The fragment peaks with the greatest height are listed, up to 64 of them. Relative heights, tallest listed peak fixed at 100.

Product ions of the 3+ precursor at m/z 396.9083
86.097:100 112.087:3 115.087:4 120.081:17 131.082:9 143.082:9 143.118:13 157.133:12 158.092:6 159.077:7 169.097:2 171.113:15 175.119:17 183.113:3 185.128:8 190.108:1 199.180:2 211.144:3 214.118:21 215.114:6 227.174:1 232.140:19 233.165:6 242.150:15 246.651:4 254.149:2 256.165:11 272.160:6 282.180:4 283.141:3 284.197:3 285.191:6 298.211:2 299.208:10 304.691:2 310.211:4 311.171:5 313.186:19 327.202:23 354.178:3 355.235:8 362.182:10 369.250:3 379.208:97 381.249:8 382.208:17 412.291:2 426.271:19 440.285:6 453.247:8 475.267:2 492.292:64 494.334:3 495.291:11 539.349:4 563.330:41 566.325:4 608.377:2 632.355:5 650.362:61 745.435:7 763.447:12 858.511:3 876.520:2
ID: VAAALLSALFGR
Reliability: 0.99
Not ruled out: none close
Modified residues: none
Chemical formula: C55H93N15O14
Precursor mass error: +0.4 ppm
Share of listed intensity explained: 86%
Backbone bonds with an ion: 10 of 11
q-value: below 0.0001
Organism: Sordaria macrospora
Interpreted peaks: 175.119 (y1), 232.140 (y2), 379.208 (y3), 190.108 (y3(2+)), 492.292 (y4), 246.651 (y4(2+)), 563.330 (y5), 650.362 (y6), 763.447 (y7), 171.113 (b2), 242.150 (b3), 313.186 (b4), 426.271 (b5), 539.349 (b6), 158.092 (y1-NH3), 215.114 (y2-NH3), 362.182 (y3-NH3), 475.267 (y4-NH3), 632.355 (y6-H2O), 745.435 (y7-H2O), 858.511 (y8-H2O), 608.377 (b7-H2O), 143.118 (a2), 285.191 (a4), 115.087 (AA-CO internal), 131.082 (SA-CO internal), 143.082 (AA internal), 157.133 (AL-CO internal), 159.077 (SA internal), 185.128 (AL internal), 199.180 (LL-CO internal), 214.118 (AAA internal), 227.174 (LL internal), 254.149 (LSA-H2O internal), 256.165 (AAL internal), 272.160 (LSA internal), 298.211 (ALL internal), 327.202 (AAAL internal), 369.250 (AALL internal), 86.097 (immonium L/I), 112.087 (immonium R-NH3), 120.081 (immonium F)

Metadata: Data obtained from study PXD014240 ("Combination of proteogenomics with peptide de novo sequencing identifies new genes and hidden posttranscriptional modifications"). The sample is from Sordaria macrospora. Experimental condition: strain: R19027 (wild type); genotype: wild type; genome: PRJNA391581; material: mycelium; time: 7 days; medium: BMM liquid medium; method: trypsin digestion, pH 8. Proteolysis was carried out with trypsin.